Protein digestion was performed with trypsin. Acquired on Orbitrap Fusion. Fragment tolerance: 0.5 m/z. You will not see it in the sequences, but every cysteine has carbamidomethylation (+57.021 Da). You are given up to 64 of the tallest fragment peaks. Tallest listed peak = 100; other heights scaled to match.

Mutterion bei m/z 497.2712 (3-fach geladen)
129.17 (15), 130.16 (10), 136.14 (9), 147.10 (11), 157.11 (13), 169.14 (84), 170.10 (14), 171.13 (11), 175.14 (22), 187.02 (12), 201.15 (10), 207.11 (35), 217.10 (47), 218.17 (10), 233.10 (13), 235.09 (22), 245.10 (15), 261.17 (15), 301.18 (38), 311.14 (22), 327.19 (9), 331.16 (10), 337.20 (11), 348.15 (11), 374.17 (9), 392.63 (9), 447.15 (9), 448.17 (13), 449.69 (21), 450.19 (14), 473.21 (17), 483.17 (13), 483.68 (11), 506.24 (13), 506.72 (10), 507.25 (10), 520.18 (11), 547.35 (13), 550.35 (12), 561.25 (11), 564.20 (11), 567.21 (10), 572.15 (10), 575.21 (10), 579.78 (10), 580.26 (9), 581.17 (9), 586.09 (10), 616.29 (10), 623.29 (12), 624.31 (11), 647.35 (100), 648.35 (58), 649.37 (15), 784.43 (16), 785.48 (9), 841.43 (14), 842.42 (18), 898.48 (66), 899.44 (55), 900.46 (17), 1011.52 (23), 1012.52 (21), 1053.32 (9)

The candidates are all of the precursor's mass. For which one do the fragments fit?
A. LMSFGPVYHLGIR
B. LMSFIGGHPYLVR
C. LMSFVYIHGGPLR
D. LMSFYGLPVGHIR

LMSFIGGHPYLVR, listed as B.

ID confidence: 99%
Assigned peaks:
136.14 immonium Y
157.11 y1-18
175.14 y1
217.10 a2
245.10 b2
392.63 y6^2
449.69 y8^2
506.24 y9^2
550.35 y4
579.78 y10^2
623.29 y11^2
647.35 y5
784.43 y6
785.48 y6 M+1
841.43 y7
898.48 y8
1011.52 y9